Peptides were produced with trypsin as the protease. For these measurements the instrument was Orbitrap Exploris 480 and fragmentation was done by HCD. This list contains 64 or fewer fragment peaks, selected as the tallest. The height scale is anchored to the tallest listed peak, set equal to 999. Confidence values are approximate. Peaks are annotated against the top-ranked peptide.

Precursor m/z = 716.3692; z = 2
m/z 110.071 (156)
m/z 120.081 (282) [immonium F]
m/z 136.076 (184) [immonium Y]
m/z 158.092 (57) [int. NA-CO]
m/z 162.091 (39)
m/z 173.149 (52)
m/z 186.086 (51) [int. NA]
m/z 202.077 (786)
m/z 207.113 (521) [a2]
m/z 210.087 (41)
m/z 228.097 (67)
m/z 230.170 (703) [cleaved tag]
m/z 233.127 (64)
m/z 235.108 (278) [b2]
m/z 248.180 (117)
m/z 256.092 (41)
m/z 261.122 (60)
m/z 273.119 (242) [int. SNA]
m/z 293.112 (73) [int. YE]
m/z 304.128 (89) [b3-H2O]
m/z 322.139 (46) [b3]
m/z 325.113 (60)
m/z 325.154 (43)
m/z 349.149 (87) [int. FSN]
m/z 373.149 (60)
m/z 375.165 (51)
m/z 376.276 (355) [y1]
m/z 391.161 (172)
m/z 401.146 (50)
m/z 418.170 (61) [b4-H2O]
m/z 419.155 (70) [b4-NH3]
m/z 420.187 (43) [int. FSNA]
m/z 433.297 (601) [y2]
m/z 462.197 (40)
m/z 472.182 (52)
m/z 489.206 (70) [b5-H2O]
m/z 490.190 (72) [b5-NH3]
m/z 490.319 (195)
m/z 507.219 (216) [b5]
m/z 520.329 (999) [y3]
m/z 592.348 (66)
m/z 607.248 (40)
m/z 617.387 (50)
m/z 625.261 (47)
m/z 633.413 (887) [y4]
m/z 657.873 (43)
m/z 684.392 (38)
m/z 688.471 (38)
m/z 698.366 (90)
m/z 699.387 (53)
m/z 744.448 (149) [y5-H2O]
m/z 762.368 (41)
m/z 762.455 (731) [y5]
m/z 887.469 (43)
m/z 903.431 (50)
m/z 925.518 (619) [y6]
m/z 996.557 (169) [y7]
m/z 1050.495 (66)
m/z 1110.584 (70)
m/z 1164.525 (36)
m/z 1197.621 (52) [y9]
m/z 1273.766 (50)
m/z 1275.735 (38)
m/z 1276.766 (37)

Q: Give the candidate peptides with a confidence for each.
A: SFSNAYELSGK[TMT6plex]
Confidence in the match: 0.99